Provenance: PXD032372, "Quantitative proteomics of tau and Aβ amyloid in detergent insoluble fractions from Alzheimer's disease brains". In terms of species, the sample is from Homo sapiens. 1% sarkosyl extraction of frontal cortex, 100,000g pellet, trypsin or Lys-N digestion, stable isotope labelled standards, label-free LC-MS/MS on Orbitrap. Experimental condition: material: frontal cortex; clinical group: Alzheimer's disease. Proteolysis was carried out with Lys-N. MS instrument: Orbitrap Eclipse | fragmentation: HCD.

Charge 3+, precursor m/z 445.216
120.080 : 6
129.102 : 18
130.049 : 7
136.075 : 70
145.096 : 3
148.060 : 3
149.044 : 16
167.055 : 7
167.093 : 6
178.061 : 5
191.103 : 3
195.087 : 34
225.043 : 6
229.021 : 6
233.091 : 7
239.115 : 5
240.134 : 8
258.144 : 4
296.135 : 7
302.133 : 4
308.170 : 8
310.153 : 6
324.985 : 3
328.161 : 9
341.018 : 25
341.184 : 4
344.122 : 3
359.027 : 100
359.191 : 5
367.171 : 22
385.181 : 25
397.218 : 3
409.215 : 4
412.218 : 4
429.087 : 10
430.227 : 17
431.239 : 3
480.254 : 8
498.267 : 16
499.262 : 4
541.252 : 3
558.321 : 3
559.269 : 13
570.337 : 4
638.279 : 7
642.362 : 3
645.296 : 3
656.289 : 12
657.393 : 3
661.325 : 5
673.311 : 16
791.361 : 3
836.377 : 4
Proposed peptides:
1) KETAENYLGHTA, very high
Formula: C57H88N16O21; Bond coverage: 9 of 11; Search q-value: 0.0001; Organism: Homo sapiens; Measured neutral mass: 1332.626 Da; Order taken from the database: K1-E2, T11-A12
What each peak is: 191.103 [y2 +TA]; 328.161 [y3 +H]; 385.181 [y4 +G]; 498.267 [y5 +L]; 661.325 [y6 +Y]; 258.144 [b2 +KE]; 359.191 [b3 +T]; 430.227 [b4 +A]; 559.269 [b5 +E]; 673.311 [b6 +N]; 836.377 [b7 +Y]; 310.153 [y3-18]; 367.171 [y4-18]; 480.254 [y5-18]; 240.134 [b2-18]; 341.184 [b3-18]; 412.218 [b4-18]; 541.252 [b5-18]; 656.289 [b6-17]; 167.093 [internal GH-28]; 195.087 [internal GH]; 239.115 [internal HT]; 296.135 [internal GHT]; 302.133 [internal ETA]; 308.170 [internal LGH]; 409.215 [internal LGHT]; 136.075 [Imm-Y]